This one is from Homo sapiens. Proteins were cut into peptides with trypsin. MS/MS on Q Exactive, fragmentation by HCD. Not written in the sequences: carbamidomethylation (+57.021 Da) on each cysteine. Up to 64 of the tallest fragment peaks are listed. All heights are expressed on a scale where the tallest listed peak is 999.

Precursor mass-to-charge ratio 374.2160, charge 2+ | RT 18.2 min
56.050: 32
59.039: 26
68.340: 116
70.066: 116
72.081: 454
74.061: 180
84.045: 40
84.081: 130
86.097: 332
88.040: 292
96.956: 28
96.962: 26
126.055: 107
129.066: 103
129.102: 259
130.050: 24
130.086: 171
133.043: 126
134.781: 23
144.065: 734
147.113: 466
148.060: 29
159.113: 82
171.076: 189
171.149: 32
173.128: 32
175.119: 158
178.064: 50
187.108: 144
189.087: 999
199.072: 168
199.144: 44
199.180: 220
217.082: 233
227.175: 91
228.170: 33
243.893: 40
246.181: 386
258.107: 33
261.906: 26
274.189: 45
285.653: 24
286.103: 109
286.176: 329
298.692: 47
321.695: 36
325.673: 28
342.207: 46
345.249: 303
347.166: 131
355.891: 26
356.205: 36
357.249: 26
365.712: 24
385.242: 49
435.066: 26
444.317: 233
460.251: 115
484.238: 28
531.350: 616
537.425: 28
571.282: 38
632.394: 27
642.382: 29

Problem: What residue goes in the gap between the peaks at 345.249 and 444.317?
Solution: The gap amounts to 99.068; the matching residue is valine (V) at residue mass 99.068.

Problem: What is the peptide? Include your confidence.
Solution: DTSVVVK
Estimated confidence: 99%
Other candidates: none

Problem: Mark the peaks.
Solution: 189.09 [a2]; 531.35 [y5]; 147.11 [y1]; 72.08 [immonium V]; 246.18 [y2]; 286.18 [SVV internal]; 345.25 [y3]; 88.04 [a1]; 129.10 [y1-H2O]; 217.08 [b2]; 444.32 [y4]; 74.06 [immonium T]; 130.09 [y1-NH3]; 199.07 [b2-H2O]; 187.11 [SV internal]; 84.08 [immonium K-NH3]; 286.10 [b3-H2O]; 159.11 [SV-CO internal]; 385.24 [SVVV internal]; 199.14 [VV internal]; 228.17 [y2-H2O]; 171.15 [VV-CO internal]; 484.24 [b5-H2O]; 632.39 [y6]